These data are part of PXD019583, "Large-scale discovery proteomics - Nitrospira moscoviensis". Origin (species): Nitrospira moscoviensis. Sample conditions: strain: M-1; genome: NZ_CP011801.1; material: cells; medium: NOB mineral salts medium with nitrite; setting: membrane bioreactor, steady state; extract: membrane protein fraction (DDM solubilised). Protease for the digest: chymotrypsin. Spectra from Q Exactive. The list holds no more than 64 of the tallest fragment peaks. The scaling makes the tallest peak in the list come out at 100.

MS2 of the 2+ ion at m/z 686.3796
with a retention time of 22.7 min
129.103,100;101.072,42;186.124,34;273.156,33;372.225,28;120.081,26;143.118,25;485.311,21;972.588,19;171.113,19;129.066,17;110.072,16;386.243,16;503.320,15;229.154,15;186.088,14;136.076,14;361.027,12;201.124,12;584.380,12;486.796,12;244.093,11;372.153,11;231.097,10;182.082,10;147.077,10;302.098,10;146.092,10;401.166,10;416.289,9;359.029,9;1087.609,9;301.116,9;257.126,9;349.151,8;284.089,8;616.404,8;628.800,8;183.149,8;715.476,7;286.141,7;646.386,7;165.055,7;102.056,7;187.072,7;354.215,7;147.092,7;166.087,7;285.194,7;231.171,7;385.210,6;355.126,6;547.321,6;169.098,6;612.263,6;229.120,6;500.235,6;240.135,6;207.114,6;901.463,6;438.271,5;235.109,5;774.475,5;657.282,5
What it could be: {"AGQDGEVVISGKVL": "99%"}
Modified residues: none | Elemental formula: C59H102N16O21 | Theoretical neutral mass: 1370.7405 Da | Precursor error: +3.0 ppm | Explained intensity: 20% | Bond coverage: 8 of 13 | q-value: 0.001 | Protein's organism: Nitrospira moscoviensis | Precursor neutral mass: 1370.745 Da | Residues the ladder does not order: A1-G2, G5-V7, G11-K12, V13-L14
Labelled peaks: 231.171 [y2], 416.289 [y4], 503.320 [y5], 616.404 [y6], 715.476 [y7], 129.066 [b2], 257.126 [b3], 372.153 [b4], 657.282 [b7], 485.311 [y5-H2O], 355.126 [b4-NH3], 101.072 [a2], 102.056 [immonium E]